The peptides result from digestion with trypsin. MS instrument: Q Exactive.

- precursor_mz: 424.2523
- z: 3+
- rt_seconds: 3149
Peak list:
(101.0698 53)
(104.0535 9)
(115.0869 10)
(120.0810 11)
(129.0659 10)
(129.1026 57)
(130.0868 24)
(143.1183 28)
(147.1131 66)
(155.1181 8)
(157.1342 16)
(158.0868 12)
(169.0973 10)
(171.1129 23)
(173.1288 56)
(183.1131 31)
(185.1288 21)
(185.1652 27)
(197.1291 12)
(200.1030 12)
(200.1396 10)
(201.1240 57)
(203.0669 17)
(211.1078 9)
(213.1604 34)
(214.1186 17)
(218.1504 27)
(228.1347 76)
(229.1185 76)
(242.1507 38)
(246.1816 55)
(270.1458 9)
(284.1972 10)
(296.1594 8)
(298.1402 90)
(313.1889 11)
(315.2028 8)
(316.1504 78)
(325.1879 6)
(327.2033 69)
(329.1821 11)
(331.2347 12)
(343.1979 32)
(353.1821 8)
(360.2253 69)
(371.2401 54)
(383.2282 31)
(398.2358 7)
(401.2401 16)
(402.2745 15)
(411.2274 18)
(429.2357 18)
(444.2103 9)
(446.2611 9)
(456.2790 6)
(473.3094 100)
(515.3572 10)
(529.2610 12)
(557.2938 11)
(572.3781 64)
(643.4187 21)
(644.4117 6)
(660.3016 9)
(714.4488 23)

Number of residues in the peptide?
Its length is 12 residues.

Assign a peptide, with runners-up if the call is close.
1. LDSLQAAVLNVK [high]

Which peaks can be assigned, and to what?
147.1131 [y1 +K], 246.1816 [y2 +V], 360.2253 [y3 +N], 473.3094 [y4 +L], 572.3781 [y5 +V], 643.4187 [y6 +A], 714.4488 [y7 +A], 229.1185 [b2 +LD], 316.1504 [b3 +S], 429.2357 [b4 +L], 557.2938 [b5 +Q], 129.1026 [y1-H2O], 130.0868 [y1-NH3], 343.1979 [y3-NH3], 456.2790 [y4-NH3], 211.1078 [b2-H2O], 298.1402 [b3-H2O], 411.2274 [b4-H2O], 201.1240 [a2], 401.2401 [a4], 143.1183 [internal AV-CO], 171.1129 [internal AV], 185.1652 [internal VL-CO], 200.1030 [internal QA], 200.1396 [internal LN-CO], 203.0669 [internal DS], 213.1604 [internal VL], 214.1186 [internal NV], 228.1347 [internal LN], 242.1507 [internal LQ], 284.1972 [internal AVL], 313.1889 [internal LQA], 327.2033 [internal VLN], 329.1821 [internal SLQ], 444.2103 [internal DSLQ], 101.0698 [imm Q]

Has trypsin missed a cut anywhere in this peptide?
No.